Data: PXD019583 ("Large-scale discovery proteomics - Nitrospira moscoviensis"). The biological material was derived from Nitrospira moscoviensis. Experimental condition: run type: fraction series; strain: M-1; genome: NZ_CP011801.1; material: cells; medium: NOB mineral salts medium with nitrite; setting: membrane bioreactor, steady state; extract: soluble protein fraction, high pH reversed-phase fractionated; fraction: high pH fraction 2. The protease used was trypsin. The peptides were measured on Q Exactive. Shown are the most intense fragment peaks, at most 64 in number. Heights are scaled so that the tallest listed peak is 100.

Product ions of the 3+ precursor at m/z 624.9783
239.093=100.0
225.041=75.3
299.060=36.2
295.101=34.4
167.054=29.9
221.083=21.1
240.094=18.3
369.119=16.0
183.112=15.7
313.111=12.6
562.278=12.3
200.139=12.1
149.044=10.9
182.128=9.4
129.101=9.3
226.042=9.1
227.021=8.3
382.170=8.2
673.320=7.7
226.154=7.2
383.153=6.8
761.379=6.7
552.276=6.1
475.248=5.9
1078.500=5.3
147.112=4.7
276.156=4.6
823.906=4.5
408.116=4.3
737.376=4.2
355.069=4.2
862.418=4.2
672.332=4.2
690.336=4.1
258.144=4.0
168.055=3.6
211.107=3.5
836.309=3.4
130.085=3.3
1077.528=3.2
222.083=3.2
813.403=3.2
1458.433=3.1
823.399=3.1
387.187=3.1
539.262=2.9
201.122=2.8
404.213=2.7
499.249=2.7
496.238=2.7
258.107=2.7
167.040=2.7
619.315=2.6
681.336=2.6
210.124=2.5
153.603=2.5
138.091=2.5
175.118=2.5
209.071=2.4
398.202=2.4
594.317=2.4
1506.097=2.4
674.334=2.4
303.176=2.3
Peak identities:
562.278 → y5
200.139 → a2
129.101 → y1-H2O
382.170 → b4-H2O
673.320 → y6-NH3
383.153 → b4-NH3
761.379 → y7
552.276 → b6-H2O
475.248 → y4
1078.500 → y10
147.112 → y1
276.156 → y2
823.906 → y16 2+ isotope
737.376 → y14 2+
862.418 → y8
672.332 → y6-H2O
690.336 → y6
258.144 → y2-H2O
211.107 → b2-NH3
130.085 → y1-NH3
823.399 → y16 2+
387.187 → y3-NH3
404.213 → y3
496.238 → b5-NH3
210.124 → b2-H2O
398.202 → int. GPKD
Rank 1: QVGDLGPKDTTAQSAQEK (0.99)
PTMs: none; Elemental formula: C77H129N23O31; Theoretical neutral mass: 1871.9225 Da; Precursor error: -5.0 ppm; Matched intensity: 23%; Cleavages seen: 11 of 17; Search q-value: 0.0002; Stretches of unproven order: Q1-V2, G3-D4, L5-K8, D9-T10